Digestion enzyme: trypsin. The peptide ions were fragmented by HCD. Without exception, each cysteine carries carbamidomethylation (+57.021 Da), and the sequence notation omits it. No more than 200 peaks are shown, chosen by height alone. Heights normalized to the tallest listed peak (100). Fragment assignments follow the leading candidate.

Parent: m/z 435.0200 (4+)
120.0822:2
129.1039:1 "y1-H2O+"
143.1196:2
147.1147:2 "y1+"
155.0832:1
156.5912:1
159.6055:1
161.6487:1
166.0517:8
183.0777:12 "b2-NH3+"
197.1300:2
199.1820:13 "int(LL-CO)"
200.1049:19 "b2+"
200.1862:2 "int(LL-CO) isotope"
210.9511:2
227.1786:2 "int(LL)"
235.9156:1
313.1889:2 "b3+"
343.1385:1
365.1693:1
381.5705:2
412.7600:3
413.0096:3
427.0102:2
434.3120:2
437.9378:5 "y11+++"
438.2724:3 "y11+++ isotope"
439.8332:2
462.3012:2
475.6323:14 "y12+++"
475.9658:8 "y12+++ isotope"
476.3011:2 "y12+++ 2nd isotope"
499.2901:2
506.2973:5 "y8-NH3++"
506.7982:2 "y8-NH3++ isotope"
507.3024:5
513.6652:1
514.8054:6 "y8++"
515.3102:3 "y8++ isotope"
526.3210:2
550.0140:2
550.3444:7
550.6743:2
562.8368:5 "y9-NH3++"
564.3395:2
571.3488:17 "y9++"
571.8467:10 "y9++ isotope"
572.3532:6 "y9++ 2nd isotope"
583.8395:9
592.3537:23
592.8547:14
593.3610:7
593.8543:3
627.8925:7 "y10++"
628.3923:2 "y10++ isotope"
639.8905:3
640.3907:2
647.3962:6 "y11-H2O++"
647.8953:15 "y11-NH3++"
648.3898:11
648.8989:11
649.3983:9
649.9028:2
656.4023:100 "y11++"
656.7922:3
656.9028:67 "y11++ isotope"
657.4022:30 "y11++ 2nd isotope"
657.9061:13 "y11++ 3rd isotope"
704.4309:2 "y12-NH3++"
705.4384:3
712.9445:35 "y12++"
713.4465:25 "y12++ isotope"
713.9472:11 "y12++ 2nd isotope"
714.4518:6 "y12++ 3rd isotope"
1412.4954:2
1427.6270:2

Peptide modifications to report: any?
Negative.

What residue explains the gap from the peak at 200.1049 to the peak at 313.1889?
A difference of 113.0840 is observed; it matches leucine or isoleucine (L/I), residue mass 113.0841.

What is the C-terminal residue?
That is lysine (K).

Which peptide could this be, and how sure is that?
AQLLGLIQRVVRENK
Estimated confidence: 99%

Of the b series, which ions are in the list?
b2 and b3.

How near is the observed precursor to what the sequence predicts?
Expected m/z 435.0178; deviation +5.1 ppm.